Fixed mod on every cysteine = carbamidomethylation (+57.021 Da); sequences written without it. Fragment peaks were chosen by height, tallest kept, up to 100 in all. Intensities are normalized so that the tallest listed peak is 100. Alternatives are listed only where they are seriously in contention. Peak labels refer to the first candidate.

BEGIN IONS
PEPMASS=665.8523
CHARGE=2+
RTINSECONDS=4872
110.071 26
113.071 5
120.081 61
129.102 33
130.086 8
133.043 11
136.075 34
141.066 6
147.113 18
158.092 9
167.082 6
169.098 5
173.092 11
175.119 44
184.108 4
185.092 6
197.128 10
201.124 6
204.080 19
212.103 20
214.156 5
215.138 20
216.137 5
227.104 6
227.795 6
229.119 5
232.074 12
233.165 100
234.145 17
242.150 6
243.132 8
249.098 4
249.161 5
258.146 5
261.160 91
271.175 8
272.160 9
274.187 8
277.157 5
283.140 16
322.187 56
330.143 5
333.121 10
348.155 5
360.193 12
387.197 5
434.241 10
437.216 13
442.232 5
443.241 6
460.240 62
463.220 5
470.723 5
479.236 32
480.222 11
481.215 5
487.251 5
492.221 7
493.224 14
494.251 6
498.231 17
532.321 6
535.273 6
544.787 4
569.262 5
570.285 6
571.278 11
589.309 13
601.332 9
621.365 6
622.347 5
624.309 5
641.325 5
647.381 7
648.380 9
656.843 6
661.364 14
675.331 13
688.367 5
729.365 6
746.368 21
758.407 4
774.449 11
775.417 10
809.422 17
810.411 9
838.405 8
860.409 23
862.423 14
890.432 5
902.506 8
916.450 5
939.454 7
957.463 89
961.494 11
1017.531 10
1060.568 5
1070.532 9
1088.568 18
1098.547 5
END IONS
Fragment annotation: y1 at 147.113 | y2 at 234.145 | y4 at 460.240 | y6 at 675.331 | y7 at 746.368 | y8 at 860.409 | y9 at 957.463 | y9²⁺ at 479.236 | b2 at 261.160 | y1-H2O at 129.102 | y1-NH3 at 130.086 | y2-H2O at 216.137 | y4-H2O at 442.232 | y5-H2O at 570.285 | y5-NH3 at 571.278 | y9-H2O at 939.454 | y9-NH3²⁺ at 470.723 | a2 at 233.165 | p-H2O²⁺ at 656.843 | int PN-CO at 184.108 | int PN at 212.103 | int PE at 227.104 | int PNA at 283.140 | int PNASQ at 498.231 | F immonium at 120.081
Proposed peptides: {"FLIPNASQPESK": "high, 99%"}
Modifications: none; Formula: C60H95N15O19; Theoretical neutral mass: 1329.6929 Da; Share of listed intensity explained: 48%; Cleavages seen: 8 of 11; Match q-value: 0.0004; Species: Mus musculus; Precursor neutral mass: 1329.690 Da
Further peaks fit a co-eluting peptide: CATSTPAFFAEK, 2+, precursor 665.31. Ions: b2 at 232.074 | b3 at 333.121 | y5 at 641.325 | y7 at 809.422 | y10 at 1098.547

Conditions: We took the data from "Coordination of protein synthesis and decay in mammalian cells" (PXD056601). The biological source of the sample is Mus musculus. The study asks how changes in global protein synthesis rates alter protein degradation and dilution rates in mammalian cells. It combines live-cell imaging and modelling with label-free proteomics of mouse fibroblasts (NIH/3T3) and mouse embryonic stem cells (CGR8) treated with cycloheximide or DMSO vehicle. Digested with trypsin. Acquired on Orbitrap Exploris 480 with HCD.